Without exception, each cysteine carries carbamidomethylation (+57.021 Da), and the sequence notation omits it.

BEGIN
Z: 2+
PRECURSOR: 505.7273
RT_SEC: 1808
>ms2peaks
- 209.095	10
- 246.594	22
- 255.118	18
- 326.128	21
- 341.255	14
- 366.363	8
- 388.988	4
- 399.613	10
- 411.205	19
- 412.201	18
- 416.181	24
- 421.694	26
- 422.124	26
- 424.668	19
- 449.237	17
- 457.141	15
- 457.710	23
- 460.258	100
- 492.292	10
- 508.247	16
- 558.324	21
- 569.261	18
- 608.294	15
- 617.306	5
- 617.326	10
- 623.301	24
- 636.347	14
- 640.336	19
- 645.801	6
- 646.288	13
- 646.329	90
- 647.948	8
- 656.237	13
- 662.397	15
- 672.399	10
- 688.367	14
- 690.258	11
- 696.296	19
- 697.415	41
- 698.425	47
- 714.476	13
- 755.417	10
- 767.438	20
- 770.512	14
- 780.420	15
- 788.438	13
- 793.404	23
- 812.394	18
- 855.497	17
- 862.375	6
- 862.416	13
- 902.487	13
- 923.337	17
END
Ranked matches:
  GCFWGVER: likely
Measured neutral mass: 1009.440 Da
What each peak is:
y4: 460.26
y5: 646.33
y6: 793.40

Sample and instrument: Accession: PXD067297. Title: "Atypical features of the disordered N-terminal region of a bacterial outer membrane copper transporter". Taxonomy: Caulobacter vibrioides NA1000. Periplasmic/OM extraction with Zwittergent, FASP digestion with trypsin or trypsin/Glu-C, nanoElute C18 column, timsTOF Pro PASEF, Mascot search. Sample conditions: strain: NA1000; medium: PYE. Protease: trypsin. Mass spectrometer used: timsTOF Pro.